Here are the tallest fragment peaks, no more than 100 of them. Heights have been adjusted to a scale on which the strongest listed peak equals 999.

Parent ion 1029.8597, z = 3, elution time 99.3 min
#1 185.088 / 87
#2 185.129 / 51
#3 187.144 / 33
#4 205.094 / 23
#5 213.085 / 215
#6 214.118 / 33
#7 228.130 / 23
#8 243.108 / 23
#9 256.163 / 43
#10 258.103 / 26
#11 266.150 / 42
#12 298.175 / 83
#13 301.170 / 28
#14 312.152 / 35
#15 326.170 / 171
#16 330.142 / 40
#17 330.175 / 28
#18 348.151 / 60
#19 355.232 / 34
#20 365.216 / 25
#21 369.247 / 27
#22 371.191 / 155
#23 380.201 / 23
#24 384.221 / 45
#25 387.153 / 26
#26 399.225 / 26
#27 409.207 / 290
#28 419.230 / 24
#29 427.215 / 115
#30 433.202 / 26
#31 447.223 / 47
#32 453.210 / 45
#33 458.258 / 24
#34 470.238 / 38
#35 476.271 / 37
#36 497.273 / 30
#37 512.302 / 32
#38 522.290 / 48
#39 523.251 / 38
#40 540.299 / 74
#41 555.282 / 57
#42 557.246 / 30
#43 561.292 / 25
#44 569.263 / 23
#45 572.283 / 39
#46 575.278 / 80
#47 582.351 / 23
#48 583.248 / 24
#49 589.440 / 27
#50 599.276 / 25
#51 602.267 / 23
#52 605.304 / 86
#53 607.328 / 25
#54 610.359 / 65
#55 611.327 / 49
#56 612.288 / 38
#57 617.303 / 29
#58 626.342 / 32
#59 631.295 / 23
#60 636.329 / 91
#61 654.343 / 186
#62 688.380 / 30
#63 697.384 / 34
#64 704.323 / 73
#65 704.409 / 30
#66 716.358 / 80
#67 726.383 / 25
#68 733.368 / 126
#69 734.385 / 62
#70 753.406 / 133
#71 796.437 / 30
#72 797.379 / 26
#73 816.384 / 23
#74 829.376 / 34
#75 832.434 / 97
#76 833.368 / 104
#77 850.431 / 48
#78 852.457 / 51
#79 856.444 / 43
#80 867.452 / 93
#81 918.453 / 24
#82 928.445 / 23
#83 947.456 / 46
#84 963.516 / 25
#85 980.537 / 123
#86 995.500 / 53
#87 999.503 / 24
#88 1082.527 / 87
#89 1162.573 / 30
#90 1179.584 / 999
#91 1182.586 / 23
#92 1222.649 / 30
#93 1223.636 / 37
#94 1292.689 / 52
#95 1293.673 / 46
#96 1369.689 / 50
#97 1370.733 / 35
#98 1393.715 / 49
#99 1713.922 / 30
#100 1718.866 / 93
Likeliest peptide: LAADPSVVNLGQGFPDITLPSYVQEELSK
Confidence: 99%
Modified residues: none
Molecular formula: C139H219N33O46
Monoisotopic mass: 3086.5812 Da
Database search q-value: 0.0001
Source protein: Kynurenine--oxoglutarate transaminase 3 (Kyat3, Q58FK9)
Location: 59-87
Protein's organism: Rattus norvegicus
Precursor neutral mass: 3086.557 Da
Order taken from the database: L1-A2, P5-S6, G11-G13, P15-I17, E26-K29
Peak annotations: b2 (185.129), int(DP) (213.085), int(VN) (214.118), int(GQG) (243.108), b3 (256.163), int(LPS) (298.175), int(PDI) (326.170), int(PSY-H2O) (330.142), int(PSY) (348.151), b4 (371.191), int(VNLG) (384.221), int(TLPS) (399.225), int(PDIT) (427.215), int(PSYV) (447.223), y4-H2O (458.258), y4 (476.271), int(PSVVN) (497.273), int(PDITL) (540.299), b6 (555.282), int(PSYVQ) (575.278), y5 (605.304), b7-H2O (636.329), b7 (654.343), int(PSYVQE) (704.323), y6-NH3 (716.358), y6 (733.368), b8 (753.406), y7 (832.434), b9-NH3 (850.431), b9 (867.452), b10-NH3 (963.516), b10 (980.537), y8 (995.500), y9 (1082.527), y10-NH3 (1162.573), y10 (1179.584), b13 (1222.649), y11 (1292.689), b14 (1369.689), y12 (1393.715), y15 (1718.866)

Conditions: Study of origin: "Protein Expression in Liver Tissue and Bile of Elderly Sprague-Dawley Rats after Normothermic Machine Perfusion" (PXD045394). Species: Rattus norvegicus. Sample details: strain: Sprague-Dawley; material: liver tissue. Proteolytic enzyme: trypsin. Spectra from impact II.